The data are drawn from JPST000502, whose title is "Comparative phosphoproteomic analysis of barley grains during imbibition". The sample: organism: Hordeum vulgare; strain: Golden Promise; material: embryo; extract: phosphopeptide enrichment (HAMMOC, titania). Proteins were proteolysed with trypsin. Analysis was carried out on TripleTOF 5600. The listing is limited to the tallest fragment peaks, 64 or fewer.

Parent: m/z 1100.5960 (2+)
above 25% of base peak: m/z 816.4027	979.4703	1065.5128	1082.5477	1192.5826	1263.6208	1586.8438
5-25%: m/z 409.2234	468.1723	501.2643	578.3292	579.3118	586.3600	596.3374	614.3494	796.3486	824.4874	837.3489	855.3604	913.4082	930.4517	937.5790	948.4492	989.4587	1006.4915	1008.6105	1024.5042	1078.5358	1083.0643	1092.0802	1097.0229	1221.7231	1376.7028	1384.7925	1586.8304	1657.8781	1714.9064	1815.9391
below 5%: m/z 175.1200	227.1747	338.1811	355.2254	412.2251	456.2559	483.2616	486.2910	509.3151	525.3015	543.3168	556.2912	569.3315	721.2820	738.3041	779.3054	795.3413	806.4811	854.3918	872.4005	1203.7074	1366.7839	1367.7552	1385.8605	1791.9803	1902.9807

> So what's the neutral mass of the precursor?
Neutral mass = 2 × (m/z − 1.00728) = 2199.177 Da.

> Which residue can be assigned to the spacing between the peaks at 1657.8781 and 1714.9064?
Observed 57.0283, residue mass 57.0215, matched to glycine (G).

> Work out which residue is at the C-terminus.
Arginine [R].

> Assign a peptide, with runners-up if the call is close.
LLASTGAPLLANVYPYFAYR
Chance of being right: 0.99

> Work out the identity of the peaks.
- 175.12: y1
- 227.17: b2
- 338.18: y2
- 409.22: y3
- 486.29: b5
- 525.30: b6-H2O
- 543.32: b6
- 556.29: y4
- 586.36: a7
- 596.34: b7-H2O
- 614.35: b7
- 806.48: b9-H2O
- 816.40: y6
- 824.49: b9
- 937.58: b10
- 979.47: y7
- 1008.61: b11
- 1078.54: y8
- 1092.08: parent-NH3 2+
- 1192.58: y9
- 1203.71: b13-H2O
- 1221.72: b13
- 1263.62: y10
- 1366.78: b14-H2O
- 1367.76: b14-NH3
- 1376.70: y11
- 1384.79: b14
- 1586.83: y13
- 1657.88: y14
- 1714.91: y15
- 1791.98: b17
- 1815.94: y16
- 1902.98: y17

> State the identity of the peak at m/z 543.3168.
The peak at m/z 543.3168 belongs to b6, i.e. the first 6 residues (LLASTG), charge 1+.

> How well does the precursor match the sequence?
The m/z calculates to 1100.5937, so the error is +2.1 ppm.

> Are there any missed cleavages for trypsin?
There are none.

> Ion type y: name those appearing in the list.
y1, y2, y3, y4, y6, y7, y8, y9, y10, y11, y13, y14, y15, y16 and y17.